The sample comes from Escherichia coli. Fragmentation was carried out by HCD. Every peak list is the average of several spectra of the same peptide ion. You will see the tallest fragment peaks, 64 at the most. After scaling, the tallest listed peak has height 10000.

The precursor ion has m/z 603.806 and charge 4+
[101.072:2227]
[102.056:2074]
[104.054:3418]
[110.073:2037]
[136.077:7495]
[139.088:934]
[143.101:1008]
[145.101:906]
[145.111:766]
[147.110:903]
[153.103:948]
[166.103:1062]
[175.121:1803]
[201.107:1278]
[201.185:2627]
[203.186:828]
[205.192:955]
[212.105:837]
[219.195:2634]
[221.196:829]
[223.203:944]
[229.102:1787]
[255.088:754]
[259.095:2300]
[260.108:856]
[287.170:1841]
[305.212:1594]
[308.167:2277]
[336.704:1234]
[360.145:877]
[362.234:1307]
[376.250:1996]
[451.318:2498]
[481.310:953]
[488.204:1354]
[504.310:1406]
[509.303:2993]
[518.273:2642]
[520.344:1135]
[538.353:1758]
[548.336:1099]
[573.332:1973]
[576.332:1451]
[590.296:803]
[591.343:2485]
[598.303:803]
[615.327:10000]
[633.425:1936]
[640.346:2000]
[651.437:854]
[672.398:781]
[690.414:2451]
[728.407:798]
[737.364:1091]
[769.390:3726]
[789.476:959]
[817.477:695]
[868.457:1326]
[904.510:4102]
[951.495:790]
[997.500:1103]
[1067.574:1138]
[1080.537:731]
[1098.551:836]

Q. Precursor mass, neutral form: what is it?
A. Neutral mass = 4 × (m/z − 1.00728) = 2411.195 Da.

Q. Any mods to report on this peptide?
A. Yes, namely an iTRAQ 8-plex tag on the N-terminus.

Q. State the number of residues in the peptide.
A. It has 20 residues.

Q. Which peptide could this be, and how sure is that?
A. {"[+304.2054]-GFMEVETPMMQVIPGGASAR": "confident, 99%"}

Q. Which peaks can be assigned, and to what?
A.
- 101.072: imm Q
- 102.056: imm E
- 104.054: imm M
- 175.121: y1
- 212.105: internal PGG
- 305.212: whole tag
- 308.167: y7^2
- 360.145: internal PMM
- 362.234: b1
- 481.310: a2
- 488.204: internal PMMQ
- 509.303: b2
- 518.273: y6
- 598.303: y7-NH3
- 615.327: y7
- 640.346: b3
- 728.407: y8
- 769.390: b4
- 868.457: b5
- 997.500: b6
- 1080.537: b7-H2O
- 1098.551: b7

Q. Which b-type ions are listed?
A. b1, b2, b3, b4, b5, b6 and b7.

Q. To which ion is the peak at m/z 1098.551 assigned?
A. m/z 1098.551 is due to b7, that is, the first 7 residues (GFMEVET), charge 1+.

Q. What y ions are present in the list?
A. y1, y6, y7 and y8.